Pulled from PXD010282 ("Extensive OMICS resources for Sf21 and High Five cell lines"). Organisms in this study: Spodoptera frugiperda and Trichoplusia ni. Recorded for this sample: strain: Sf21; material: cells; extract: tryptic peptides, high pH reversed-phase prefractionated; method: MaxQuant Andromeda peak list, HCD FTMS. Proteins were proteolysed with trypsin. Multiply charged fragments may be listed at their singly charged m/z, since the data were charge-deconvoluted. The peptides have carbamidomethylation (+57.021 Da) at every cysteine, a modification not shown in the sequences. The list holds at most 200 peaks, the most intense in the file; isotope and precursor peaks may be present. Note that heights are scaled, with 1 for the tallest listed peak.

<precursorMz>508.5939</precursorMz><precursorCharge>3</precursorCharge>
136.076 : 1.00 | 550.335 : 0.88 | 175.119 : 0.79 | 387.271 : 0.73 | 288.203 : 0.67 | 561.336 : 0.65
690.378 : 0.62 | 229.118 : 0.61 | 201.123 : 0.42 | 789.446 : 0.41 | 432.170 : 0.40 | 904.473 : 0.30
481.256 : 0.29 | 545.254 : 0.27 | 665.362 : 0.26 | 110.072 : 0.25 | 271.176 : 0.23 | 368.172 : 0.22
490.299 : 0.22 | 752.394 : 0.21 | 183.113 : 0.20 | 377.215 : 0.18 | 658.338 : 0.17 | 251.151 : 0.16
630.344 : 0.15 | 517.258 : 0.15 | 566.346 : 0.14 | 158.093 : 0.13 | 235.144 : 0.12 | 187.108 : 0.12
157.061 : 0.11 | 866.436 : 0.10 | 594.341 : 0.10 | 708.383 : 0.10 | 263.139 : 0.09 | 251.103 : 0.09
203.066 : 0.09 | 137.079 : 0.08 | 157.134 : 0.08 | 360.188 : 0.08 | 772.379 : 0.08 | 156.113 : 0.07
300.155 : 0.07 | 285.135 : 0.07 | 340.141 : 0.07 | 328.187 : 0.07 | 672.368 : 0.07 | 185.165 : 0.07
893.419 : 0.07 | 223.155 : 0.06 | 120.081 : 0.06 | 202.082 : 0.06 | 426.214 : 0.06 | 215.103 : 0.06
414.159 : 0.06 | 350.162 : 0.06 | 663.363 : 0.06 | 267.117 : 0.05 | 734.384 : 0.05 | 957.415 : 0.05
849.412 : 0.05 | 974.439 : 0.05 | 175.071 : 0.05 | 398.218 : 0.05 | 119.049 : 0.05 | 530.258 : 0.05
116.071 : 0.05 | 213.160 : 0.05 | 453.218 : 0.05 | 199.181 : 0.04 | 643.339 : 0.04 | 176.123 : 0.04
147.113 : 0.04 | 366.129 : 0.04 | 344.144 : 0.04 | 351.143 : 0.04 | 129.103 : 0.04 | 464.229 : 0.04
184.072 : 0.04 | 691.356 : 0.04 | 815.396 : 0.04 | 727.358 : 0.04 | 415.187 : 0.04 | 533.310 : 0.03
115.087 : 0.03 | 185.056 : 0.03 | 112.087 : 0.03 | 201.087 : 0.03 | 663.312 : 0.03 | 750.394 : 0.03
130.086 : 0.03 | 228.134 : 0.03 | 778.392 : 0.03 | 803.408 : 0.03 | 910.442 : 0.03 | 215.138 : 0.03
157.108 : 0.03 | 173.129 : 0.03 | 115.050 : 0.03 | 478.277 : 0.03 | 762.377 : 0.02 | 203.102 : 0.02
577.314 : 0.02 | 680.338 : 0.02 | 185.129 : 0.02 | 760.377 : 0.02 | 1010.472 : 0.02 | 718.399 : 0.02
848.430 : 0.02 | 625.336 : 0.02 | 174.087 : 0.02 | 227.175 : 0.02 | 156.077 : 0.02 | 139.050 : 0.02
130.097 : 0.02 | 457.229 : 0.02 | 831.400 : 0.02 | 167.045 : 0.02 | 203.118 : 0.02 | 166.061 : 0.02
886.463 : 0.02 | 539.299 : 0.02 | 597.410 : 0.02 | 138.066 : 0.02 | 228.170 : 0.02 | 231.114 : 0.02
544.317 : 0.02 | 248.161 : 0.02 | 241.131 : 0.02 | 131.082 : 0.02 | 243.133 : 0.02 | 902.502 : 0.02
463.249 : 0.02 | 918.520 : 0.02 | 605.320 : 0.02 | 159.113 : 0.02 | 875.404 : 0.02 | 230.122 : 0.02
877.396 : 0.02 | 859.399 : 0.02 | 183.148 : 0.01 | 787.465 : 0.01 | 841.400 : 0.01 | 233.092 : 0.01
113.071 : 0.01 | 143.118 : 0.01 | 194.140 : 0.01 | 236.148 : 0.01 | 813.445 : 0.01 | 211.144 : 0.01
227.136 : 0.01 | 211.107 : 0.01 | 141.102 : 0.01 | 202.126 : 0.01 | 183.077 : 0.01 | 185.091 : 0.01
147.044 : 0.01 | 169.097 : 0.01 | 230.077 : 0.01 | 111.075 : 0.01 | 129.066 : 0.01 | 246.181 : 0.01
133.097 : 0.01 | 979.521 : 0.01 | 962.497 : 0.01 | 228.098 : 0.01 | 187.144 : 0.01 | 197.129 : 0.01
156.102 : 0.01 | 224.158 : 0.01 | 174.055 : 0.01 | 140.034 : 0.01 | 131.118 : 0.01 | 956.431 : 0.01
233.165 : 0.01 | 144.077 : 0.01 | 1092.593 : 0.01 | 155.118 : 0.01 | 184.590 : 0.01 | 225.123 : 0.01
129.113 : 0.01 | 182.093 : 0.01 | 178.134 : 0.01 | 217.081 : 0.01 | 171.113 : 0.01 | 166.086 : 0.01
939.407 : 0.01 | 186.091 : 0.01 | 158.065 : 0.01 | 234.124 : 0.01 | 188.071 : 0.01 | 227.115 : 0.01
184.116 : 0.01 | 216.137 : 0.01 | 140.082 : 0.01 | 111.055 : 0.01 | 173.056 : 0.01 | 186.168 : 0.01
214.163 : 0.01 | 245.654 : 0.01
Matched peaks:
m/z 175.119: y1 +R
m/z 288.203: y2 +L
m/z 387.271: y3 +V
m/z 194.140: y3^2
m/z 550.335: y4 +Y
m/z 665.362: y5 +D
m/z 752.394: y6 +S
m/z 866.436: y7 +N
m/z 979.521: y8 +L
m/z 432.170: b3 +M(ox)FH
m/z 545.254: b4 +L
m/z 658.338: b5 +L
m/z 772.379: b6 +N
m/z 974.439: b8 +SD
m/z 157.108: y1-H2O
m/z 158.093: y1-NH3
m/z 271.176: y2-NH3
m/z 533.310: y4-NH3
m/z 734.384: y6-H2O
m/z 848.430: y7-H2O
m/z 849.412: y7-NH3
m/z 962.497: y8-NH3
m/z 481.256: y8-H2O^2
m/z 231.114: b2-CH4SO
m/z 368.172: b3-CH4SO
m/z 414.159: b3-H2O
m/z 594.341: b5-CH4SO
m/z 708.383: b6-CH4SO
m/z 841.400: b7-H2O
m/z 910.442: b8-CH4SO
m/z 956.431: b8-H2O
m/z 957.415: b8-NH3
m/z 267.117: a2
m/z 517.258: a4
m/z 630.344: a5
m/z 174.087: internal-NS-CO
m/z 175.071: internal-SD-CO
m/z 184.072: internal-NS-H2O
m/z 185.056: internal-SD-H2O
m/z 185.165: internal-VL-CO
m/z 199.181: internal-LL-CO
m/z 202.082: internal-NS
m/z 203.066: internal-SD
m/z 213.160: internal-VL
m/z 223.155: internal-HL-CO
m/z 227.175: internal-LL
m/z 228.134: internal-LN
m/z 235.144: internal-YV-CO
m/z 251.151: internal-HL
m/z 263.139: internal-YV
m/z 285.135: internal-FH
m/z 366.129: internal-SDY
m/z 398.218: internal-FHL
m/z 478.277: internal-HLLN
m/z 110.072: immonium H
m/z 112.087: immonium R-NH3
m/z 120.081: immonium F
m/z 129.113: immonium R
m/z 136.076: immonium Y
m/z 111.075: immonium H isotope
m/z 137.079: immonium Y isotope
m/z 176.123: y1 isotope
m/z 186.168: internal-VL-CO isotope
m/z 214.163: internal-VL isotope
m/z 224.158: internal-HL-CO isotope
m/z 236.148: internal-YV-CO isotope
Sequence: M(ox)FHLLNSDYVLR
Assignment confidence: very high, 99%
Theoretical neutral mass: 1522.7602 Da | Intensity explained: 57% | Bond coverage: 9 of 11 | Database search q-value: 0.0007 | Observed mass: 1522.760 Da